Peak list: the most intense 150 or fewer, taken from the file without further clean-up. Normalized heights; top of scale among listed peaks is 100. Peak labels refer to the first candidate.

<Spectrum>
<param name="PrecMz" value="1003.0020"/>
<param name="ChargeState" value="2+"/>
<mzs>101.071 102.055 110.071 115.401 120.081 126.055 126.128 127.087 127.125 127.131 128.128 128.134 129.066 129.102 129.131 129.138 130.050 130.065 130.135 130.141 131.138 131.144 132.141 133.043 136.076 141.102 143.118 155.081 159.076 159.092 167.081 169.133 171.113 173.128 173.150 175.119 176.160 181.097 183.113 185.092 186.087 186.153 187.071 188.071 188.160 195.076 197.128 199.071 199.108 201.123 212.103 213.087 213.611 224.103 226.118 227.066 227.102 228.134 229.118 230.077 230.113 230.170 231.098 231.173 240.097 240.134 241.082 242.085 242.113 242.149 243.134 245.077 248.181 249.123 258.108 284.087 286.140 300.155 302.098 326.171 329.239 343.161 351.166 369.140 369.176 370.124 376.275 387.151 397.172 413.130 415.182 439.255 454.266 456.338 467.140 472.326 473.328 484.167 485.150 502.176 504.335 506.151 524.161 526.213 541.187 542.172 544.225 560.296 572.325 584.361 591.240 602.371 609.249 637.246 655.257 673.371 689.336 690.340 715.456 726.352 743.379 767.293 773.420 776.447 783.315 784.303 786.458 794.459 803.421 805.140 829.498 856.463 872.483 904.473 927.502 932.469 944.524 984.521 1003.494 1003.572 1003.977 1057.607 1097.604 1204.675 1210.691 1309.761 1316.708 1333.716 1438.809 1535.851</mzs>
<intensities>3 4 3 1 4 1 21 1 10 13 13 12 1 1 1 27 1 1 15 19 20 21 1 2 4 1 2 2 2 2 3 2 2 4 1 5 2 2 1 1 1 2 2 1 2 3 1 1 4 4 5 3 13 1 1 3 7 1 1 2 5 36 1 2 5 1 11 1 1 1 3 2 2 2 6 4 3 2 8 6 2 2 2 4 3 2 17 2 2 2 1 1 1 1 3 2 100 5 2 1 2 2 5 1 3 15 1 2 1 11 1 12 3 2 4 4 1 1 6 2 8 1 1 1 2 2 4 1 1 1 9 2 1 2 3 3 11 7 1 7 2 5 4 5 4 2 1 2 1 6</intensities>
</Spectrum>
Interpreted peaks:
mz,ion
376.275,y1 +K(tmt)
473.328,y2 +P
602.371,y3 +E
715.456,y4 +L
829.498,y5 +N
944.524,y6 +D
1057.607,y7 +L
1204.675,y8 +F
1333.716,y9 +E
258.108,b2 +QE
387.151,b3 +E
502.176,b4 +D
584.361,y3-H2O
927.502,y6-NH3
240.097,b2-H2O
241.082,b2-NH3
369.140,b3-H2O
370.124,b3-NH3
484.167,b4-H2O
485.150,b4-NH3
541.187,b5-H2O
542.172,b5-NH3
655.257,b6-NH3
783.315,b7-H2O
784.303,b7-NH3
101.071,a1
230.113,a2
143.118,GL-CO internal
171.113,GL internal
199.108,EP-CO internal
201.123,LD-CO internal
227.066,ED-H2O internal
227.102,EP internal
228.134,NL internal
229.118,LD internal
230.077,DN internal
243.134,LE internal
245.077,ED internal
284.087,EDG-H2O internal
286.140,DGL internal
300.155,GLE internal
302.098,EDG internal
343.161,LDN internal
415.182,EDGL internal
102.055,immonium E
120.081,immonium F
230.170,whole tag
126.128,tag reporter
127.125,tag reporter
127.131,tag reporter
128.128,tag reporter
128.134,tag reporter
129.131,tag reporter
129.138,tag reporter
130.135,tag reporter
130.141,tag reporter
131.138,tag reporter
131.144,tag reporter
132.141,tag reporter isotope
231.173,whole tag isotope
242.085,b2-NH3 isotope
Assignment: QEEDGLEFLDNLEPK(tmt)
Reliability: very strong
Other possibilities: none in contention
Modifications: a TMT 6/10/11-plex tag on K15
Chemical formula: C85[13C]4H138N19[15N]O32
Error: +0.2 ppm
Cleavages seen: 12 of 14
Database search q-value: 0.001
Residues whose order the peaks leave open: Q1-E2, G5-L6

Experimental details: The specimen is from Homo sapiens. Conditions of this sample: material: esophageal biopsy; multiplexed: Barrett's esophagus, paired adjacent normal and non-Barrett's control biopsies. Proteins were digested with trypsin. Measured on Q Exactive HF-X. Where isotope peaks gave a fragment's charge, it was converted to its singly charged m/z.